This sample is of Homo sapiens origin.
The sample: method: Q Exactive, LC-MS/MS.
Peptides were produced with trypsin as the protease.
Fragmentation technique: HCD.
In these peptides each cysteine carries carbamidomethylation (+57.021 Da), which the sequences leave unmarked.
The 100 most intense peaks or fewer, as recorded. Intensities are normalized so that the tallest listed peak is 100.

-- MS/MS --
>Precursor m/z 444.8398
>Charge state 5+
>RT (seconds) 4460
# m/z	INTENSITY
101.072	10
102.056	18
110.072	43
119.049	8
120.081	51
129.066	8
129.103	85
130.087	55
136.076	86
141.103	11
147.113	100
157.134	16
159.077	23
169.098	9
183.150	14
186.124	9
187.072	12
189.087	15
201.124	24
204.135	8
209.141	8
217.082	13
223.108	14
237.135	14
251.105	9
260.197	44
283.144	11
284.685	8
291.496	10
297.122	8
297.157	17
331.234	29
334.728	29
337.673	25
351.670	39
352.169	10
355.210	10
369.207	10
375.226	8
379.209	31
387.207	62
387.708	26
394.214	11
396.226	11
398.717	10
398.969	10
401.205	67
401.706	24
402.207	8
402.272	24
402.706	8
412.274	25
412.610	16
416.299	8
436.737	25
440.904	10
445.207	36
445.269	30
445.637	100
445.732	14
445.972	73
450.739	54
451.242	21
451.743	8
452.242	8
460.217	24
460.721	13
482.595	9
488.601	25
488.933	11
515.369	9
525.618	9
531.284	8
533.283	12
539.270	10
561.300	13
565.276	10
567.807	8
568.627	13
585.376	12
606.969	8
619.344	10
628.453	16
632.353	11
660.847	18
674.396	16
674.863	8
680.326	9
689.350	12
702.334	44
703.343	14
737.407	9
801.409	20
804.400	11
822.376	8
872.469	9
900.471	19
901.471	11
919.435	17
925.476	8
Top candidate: YSGTRHVVPAQVHVN[+0.9840]GDAALK (98%)
PTMs: deamidation on N15
Calculated monoisotopic mass: 2219.1447 Da
Mass error: +8.0 ppm
Bonds covered: 12 of 20
Taxon: Homo sapiens
Precursor neutral mass: 2219.163 Da
Peak assignments: 101.072 imm. Q, 110.072 imm. H, 129.103 y1-H2O, 130.087 y1-NH3, 136.076 imm. Y, 141.103 internal-PA-CO, 147.113 y1, 159.077 internal-GT, 169.098 internal-PA, 187.072 internal-DA, 209.141 internal-HV-CO, 223.108 a2, 237.135 internal-HV, 251.105 b2, 260.197 y2, 283.144 b5^2+, 297.157 internal-PAQ, 331.234 y3, 351.670 b6^2+, 352.169 b6^2+ M+1, 396.226 internal-VPAQ, 401.205 b7^2+, 401.706 b7^2+ M+1, 402.207 b7^2+ M+2, 402.272 y4, 402.706 b7^2+ M+3, 440.904 y13^3+, 450.739 b8^2+, 451.242 b8^2+ M+1, 451.743 b8^2+ M+2, 452.242 b8^2+ M+3, 533.283 internal-PAQVH, 565.276 b5, 568.627 b16^3+, 606.969 b17^3+, 632.353 internal-PAQVHV, 660.847 y13^2+, 689.350 y7, 702.334 b6, 703.343 b6 M+1, 801.409 b7, 900.471 b8, 901.471 b8 M+1, 925.476 y9